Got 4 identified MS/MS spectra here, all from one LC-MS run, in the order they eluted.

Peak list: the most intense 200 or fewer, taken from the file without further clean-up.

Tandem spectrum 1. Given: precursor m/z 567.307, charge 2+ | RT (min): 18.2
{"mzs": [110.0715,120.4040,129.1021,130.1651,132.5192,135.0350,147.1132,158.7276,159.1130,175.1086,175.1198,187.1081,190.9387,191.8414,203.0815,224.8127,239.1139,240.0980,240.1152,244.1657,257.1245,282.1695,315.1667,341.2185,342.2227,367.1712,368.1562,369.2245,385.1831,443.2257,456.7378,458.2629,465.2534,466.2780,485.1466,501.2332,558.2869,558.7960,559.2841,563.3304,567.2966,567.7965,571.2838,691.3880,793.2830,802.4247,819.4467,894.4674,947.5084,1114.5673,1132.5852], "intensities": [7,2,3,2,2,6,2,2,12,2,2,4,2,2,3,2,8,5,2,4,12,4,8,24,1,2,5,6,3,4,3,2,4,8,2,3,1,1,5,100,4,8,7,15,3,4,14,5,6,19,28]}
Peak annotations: {"175.1198": "y1", "369.2245": "y3", "466.2780": "y4", "563.3304": "y5", "282.1695": "y5(2+)", "691.3880": "y6", "819.4467": "y7", "947.5084": "y8", "187.1081": "b2", "315.1667": "b3", "443.2257": "b4", "571.2838": "b5", "802.4247": "y7-17", "159.1130": "a2", "558.7960": "parent-17(2+)", "257.1245": "int QQ", "385.1831": "int QQQ"}
Candidate: SVQQQPPPPR, probability 0.99
Bond coverage: 7 of 9
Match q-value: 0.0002
Source protein: Actin nucleation-promoting factor WASL (WASL, O00401)
Location: 3-12
Order not shown by the fragments: S1-V2

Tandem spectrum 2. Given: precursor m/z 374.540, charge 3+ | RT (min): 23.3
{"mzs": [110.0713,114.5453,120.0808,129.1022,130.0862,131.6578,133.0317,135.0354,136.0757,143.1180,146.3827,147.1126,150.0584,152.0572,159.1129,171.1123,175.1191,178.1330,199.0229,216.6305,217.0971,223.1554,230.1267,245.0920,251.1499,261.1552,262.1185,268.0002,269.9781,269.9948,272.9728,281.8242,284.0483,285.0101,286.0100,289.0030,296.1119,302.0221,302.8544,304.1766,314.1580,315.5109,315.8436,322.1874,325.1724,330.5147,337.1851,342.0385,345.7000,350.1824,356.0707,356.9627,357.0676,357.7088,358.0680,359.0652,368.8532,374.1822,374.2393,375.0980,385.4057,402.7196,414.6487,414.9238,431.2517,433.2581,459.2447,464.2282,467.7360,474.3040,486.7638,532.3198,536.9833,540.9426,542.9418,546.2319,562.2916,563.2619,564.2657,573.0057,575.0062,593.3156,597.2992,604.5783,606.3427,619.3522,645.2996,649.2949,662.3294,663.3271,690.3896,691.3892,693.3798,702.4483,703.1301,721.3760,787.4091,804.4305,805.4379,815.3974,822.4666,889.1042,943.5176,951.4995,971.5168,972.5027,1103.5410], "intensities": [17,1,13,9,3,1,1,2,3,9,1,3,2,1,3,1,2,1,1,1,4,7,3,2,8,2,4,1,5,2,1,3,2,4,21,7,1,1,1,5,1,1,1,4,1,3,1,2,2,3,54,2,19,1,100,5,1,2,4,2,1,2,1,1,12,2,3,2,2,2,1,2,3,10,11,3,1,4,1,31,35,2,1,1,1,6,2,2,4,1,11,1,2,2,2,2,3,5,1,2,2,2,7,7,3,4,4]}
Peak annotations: {"147.1126": "y1", "532.3198": "y4", "619.3522": "y5", "690.3896": "y6", "345.7000": "y6(2+)", "804.4305": "y7", "402.7196": "y7(2+)", "951.4995": "y8", "171.1123": "b2", "129.1022": "y1-18", "130.0862": "y1-17", "337.1851": "y6-17(2+)", "787.4091": "y7-17", "467.7360": "y8-17(2+)", "143.1180": "a2", "120.0808": "immonium F", "691.3892": "y6 13C", "805.4379": "y7 13C"}
Candidate: AVFNASTRQK, probability 0.90
Bond coverage: 6 of 9
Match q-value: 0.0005
Source protein: Ecto-NOX disulfide-thiol exchanger 1 (ENOX1, Q8TC92)
Location: 351-360
Order not shown by the fragments: A1-V2, T7-Q9
Probably co-isolated: HLAHVREQM, 3+, precursor 374.19. Ions: y1 150.0584, b2 251.1499, b3 322.1874, b4 459.2447, y4 563.2619, y5 662.3294, b8 971.5168

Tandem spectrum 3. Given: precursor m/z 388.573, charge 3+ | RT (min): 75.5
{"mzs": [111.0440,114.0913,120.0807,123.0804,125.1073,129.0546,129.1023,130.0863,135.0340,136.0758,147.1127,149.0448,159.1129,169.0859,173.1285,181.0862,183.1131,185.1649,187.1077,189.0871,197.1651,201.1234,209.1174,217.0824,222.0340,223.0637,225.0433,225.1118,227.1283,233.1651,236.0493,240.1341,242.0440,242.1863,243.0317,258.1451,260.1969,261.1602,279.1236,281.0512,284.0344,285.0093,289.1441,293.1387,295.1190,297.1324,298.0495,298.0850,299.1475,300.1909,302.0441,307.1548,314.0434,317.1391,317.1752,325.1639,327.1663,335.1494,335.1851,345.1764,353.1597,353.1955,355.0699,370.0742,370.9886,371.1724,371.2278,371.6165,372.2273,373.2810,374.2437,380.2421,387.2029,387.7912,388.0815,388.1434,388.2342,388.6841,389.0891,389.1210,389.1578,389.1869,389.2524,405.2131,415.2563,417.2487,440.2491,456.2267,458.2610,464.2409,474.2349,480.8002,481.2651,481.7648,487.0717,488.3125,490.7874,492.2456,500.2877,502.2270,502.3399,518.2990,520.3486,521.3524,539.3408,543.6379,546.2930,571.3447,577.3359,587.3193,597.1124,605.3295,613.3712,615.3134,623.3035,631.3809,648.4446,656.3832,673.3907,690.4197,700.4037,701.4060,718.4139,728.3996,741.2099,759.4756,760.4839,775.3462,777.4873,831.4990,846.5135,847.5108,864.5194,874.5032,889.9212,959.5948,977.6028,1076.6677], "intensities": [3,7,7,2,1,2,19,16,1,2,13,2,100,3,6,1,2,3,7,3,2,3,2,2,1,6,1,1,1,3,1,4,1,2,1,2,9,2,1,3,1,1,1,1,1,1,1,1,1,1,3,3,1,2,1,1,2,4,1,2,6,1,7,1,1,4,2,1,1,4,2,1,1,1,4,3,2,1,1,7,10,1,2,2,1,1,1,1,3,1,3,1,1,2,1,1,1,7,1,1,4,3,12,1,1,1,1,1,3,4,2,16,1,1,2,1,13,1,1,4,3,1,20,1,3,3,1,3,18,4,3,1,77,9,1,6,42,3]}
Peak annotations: {"147.1127": "y1", "260.1969": "y2", "373.2810": "y3", "520.3486": "y4", "648.4446": "y5", "777.4873": "y6", "864.5194": "y7", "977.6028": "y8", "1076.6677": "y9", "187.1077": "b2", "300.1909": "b3", "129.1023": "y1-18", "130.0863": "y1-17", "242.1863": "y2-18", "502.3399": "y4-18", "759.4756": "y6-18", "380.2421": "y6-18(2+)", "846.5135": "y7-18", "959.5948": "y8-18", "159.1129": "a2", "173.1285": "int LS-28", "183.1131": "int LS-18", "189.0871": "int SE-28", "201.1234": "int LS", "217.0824": "int SE", "233.1651": "int FI-28", "240.1341": "int EK-18", "258.1451": "int EK", "261.1602": "int FI", "327.1663": "int SEK-18", "345.1764": "int SEK", "374.2437": "int FIL", "387.2029": "int EKF-18", "389.2524": "int KFI", "405.2131": "int EKF", "458.2610": "int LSEK", "492.2456": "int SEKF", "518.2990": "int EKFI", "120.0807": "immonium F", "521.3524": "y4 13C", "760.4839": "y6-18 13C", "847.5108": "y7-18 13C"}
Candidate: SVLSEKFILK, probability 0.99
Bond coverage: 9 of 9
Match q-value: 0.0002
Source protein: Mast/stem cell growth factor receptor Kit (KIT, P10721)
Location: 194-203
Order not shown by the fragments: none

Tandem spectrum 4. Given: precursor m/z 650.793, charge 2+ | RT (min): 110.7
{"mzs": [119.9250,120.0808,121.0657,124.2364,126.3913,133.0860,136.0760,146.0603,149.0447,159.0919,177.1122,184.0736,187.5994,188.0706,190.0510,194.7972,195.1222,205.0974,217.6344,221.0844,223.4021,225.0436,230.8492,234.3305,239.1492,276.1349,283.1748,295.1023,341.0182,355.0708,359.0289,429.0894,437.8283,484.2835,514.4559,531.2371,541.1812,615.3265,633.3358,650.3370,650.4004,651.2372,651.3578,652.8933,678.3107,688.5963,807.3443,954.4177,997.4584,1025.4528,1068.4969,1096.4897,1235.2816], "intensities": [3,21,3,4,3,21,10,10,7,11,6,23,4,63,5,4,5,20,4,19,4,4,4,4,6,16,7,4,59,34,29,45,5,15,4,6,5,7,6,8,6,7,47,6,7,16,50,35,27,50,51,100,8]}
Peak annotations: {"205.0974": "y1", "276.1349": "y2", "531.2371": "b4", "678.3107": "b5", "807.3443": "b6", "954.4177": "b7", "1025.4528": "b8", "1096.4897": "b9", "997.4584": "a8", "1068.4969": "a9", "120.0808": "immonium F", "159.0919": "immonium W"}
Candidate: RQMDFEFAAW, probability 0.99
Bond coverage: 6 of 9
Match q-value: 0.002
Source protein: Protein unc-50 homolog (UNC50, Q53HI1)
Location: 42-51
Order not shown by the fragments: R1-D4

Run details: Species: Homo sapiens. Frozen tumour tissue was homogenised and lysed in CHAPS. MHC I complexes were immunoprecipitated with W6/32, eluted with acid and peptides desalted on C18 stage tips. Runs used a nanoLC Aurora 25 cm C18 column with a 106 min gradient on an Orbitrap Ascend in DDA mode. Sample details: material: primary tumor tissue (colon); clinical group: gastrointestinal stromal tumor; extract: HLA class I peptides (W6/32 immunoprecipitation). These peptides were analyzed without prior protease digestion. The peptides were measured on Orbitrap Ascend.